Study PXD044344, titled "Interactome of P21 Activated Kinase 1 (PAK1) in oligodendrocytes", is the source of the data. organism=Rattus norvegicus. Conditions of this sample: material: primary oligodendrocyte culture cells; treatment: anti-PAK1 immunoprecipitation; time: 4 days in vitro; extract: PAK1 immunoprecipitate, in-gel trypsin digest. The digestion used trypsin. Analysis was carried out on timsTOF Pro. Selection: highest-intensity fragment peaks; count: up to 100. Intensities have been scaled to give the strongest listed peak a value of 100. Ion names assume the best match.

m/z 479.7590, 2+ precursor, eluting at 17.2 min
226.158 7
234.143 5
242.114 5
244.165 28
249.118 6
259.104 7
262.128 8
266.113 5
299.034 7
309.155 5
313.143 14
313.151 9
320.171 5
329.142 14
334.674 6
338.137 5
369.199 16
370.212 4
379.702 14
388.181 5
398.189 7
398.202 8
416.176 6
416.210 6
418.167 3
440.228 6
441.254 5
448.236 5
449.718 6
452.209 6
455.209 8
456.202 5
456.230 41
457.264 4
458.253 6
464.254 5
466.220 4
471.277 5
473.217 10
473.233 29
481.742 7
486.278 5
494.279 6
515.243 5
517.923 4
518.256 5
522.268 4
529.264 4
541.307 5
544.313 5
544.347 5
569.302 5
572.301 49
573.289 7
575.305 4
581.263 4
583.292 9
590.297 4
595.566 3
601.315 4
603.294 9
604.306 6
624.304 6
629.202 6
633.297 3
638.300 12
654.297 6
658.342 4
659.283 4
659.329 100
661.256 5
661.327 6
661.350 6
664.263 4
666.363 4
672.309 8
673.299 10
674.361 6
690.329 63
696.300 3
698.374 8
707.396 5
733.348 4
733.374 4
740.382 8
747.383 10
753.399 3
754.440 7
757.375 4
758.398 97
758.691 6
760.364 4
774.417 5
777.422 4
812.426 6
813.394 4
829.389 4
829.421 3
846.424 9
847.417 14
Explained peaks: 244.165 y2, 416.210 y3, 473.233 y4, 572.301 y5, 659.329 y6, 758.398 y7, 379.702 y7++, 398.202 y3-H2O, 456.202 y4-NH3, 740.382 y7-H2O, 329.142 internal VGD[Carbamidomethyl], 416.176 internal SVGD[Carbamidomethyl]
Ranked matches: {"SIVSVGD[Carbamidomethyl]PK": "75%"}
Precursor neutral mass: 957.503 Da